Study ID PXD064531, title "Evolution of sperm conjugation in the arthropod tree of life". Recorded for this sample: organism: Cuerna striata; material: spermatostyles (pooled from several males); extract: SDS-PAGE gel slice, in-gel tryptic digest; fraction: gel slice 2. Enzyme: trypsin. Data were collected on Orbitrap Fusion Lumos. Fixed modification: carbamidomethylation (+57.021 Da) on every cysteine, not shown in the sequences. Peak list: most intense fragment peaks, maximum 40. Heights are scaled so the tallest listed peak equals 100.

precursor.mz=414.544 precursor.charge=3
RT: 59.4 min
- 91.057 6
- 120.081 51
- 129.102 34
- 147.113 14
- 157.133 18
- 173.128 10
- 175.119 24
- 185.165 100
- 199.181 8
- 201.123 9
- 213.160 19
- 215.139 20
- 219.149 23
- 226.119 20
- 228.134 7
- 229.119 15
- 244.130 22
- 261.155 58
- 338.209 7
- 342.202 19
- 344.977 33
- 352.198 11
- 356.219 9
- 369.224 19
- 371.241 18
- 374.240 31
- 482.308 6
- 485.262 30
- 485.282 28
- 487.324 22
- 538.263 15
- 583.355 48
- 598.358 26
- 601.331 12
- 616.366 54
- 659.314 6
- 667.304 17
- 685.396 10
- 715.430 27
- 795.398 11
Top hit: AIFDKESFER
Est. probability: 99%
Modifications: none
Formula: C56H84N14O18
Calculated monoisotopic mass: 1240.6088 Da
Share of listed intensity explained: 17%
Precursor neutral mass: 1240.610 Da
Identified fragments: imm F (120.081), a2 (157.133), y1 (175.119), y3++ (226.119), y4 (538.263), y5 (667.304), y6 (795.398)
Probably co-isolated: LVELLNK, charge 2, m/z 414.76; its peaks: y1 (147.113), b2 (213.160), y2 (261.155), b3 (342.202), y3 (374.240), y4 (487.324), y5 (616.366), y6 (715.430)